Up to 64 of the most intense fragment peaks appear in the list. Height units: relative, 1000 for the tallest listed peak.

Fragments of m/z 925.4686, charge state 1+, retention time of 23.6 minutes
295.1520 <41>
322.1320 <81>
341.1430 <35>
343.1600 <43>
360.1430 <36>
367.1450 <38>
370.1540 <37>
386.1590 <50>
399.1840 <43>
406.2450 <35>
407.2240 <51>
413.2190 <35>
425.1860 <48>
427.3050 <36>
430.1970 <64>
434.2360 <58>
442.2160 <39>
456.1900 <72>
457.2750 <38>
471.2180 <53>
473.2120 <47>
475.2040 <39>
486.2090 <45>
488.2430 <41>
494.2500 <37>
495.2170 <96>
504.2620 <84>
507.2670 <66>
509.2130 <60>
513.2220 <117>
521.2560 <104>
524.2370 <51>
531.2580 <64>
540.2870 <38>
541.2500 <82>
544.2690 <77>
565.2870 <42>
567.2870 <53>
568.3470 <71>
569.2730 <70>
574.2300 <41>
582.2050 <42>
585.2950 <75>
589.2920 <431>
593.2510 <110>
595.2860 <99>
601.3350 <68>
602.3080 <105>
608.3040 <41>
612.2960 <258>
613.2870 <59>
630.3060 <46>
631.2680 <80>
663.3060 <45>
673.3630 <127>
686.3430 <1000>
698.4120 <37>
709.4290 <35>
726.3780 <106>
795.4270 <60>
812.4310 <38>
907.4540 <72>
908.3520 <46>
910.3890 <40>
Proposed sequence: APAPPPAASF
Chance of being right: 99%
Chemical formula: C44H64N10O12
Matched intensity: 33%
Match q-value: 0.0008
Neutral mass: 924.461 Da
Residues whose order the peaks leave open: A1-A3, P6-A8, S9-F10
Peak labels:
ion	m/z
y7	686.3430
y6	589.2920
b8	673.3630
p-H2O	907.4540
b5	434.2360
a5	406.2450

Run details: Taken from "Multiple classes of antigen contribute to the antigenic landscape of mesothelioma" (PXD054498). The sample under study is from Homo sapiens. Experimental condition: material: pleural effusion cells; clinical group: epithelioid malignant pleural mesothelioma; extract: HLA class I peptides (W6/32 immunoprecipitation). Data were acquired on peptides that had not been treated with a protease. Tandem mass spectra were obtained on Bruker Daltonics timsTOF series.